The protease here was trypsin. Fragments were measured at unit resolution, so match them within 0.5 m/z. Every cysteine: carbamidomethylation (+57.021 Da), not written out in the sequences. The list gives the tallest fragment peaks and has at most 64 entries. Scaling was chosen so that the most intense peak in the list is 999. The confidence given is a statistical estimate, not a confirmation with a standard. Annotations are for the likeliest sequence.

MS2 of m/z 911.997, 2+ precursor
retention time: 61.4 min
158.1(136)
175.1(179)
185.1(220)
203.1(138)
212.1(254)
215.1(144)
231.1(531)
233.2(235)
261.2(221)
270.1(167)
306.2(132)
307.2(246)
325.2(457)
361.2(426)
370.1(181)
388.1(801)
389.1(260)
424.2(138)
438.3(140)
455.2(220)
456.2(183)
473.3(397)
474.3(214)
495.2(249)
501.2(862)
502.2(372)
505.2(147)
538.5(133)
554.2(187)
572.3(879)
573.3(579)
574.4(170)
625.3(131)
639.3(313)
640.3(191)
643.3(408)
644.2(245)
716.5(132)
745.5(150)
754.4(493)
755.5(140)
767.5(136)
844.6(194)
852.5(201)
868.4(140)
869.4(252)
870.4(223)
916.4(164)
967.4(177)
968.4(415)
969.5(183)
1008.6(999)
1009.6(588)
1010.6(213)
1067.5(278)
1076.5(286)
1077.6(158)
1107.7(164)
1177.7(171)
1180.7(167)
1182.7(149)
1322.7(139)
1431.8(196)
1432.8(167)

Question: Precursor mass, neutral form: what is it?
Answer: 1821.979 Da, calculated as (m/z − 1.00728) × 2.

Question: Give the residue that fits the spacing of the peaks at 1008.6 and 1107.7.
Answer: The match is valine (V): gap 99.1, residue mass 99.1.

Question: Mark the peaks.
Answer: 175.1 y1, 361.2 y3, 1008.6 y9, 1107.7 y10, 1431.8 y13, 261.2 b2, 716.5 b6, 158.1 y1-NH3, 233.2 a2, 1432.8 y13 iso1

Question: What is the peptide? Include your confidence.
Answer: LFMPNLVPPKIPDGER
Posterior probability: 99%

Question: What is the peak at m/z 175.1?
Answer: You are looking at y1 at m/z 175.1, which corresponds to the last residue (R), charge 1+.

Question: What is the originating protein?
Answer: Troponin T, cardiac muscle (Tnnt2, P50752), residues 82 to 97.

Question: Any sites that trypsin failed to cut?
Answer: 1 missed: after K10.

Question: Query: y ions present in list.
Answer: y1, y3, y9, y10 and y13.